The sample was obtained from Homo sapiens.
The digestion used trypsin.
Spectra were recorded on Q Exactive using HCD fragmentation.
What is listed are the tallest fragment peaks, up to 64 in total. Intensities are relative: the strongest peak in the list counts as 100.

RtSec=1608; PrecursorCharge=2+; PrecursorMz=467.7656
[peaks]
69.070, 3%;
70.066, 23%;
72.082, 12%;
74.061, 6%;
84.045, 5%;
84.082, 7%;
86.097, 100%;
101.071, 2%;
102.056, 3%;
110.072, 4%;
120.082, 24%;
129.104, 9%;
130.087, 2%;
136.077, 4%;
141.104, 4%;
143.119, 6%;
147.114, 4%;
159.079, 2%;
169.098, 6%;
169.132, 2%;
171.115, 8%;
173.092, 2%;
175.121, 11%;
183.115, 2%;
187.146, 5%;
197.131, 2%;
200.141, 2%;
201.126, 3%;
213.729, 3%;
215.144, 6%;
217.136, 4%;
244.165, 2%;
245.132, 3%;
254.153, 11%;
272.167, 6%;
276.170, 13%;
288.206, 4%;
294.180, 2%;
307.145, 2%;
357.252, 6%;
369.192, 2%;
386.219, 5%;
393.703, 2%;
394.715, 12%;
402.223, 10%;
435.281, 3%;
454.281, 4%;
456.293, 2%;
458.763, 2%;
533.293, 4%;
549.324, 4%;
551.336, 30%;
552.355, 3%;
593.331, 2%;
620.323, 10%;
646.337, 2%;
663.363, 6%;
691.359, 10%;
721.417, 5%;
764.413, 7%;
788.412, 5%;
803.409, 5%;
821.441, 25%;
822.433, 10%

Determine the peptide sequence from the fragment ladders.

The precursor at m/z 467.7656, charge 2+, has a neutral mass of 933.517 Da.

y-ion series, C-terminus onward, starting at 19.018 (water plus a proton):
y1 175.121: +156.103 = R
y2 288.206: +113.085 = L/I
y3 435.281: +147.075 = F
y4 549.324: +114.043 = N
y5 663.363: +114.039 = N
y6 764.413: +101.050 = T
y7 821.441: +57.028 = G
MH+ - last y ion: 113.08 = L/I

Starting from a proton (1.007), the b series reads from the N-terminus:
b2 171.115: +170.108 = a gap that fits A + V, or G + L/I (order open)
b3 272.167: +101.052 = T

The spectrum is assigned to IGTNNFLR, calculated mass 933.503 Da. Telling L from I takes more than these masses.

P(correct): 0.99
Peak annotations:
175.12 → y1
288.21 → y2
435.28 → y3
549.32 → y4
663.36 → y5
764.41 → y6
821.44 → y7
171.12 → b2
272.17 → b3
646.34 → y5-NH3
803.41 → y7-H2O
402.22 → y7-H2O++
254.15 → b3-H2O
143.12 → a2
244.17 → a3
458.76 → prec-H2O++
159.08 → internal GT
74.06 → imm(T)
86.10 → imm(L/I)
120.08 → imm(F)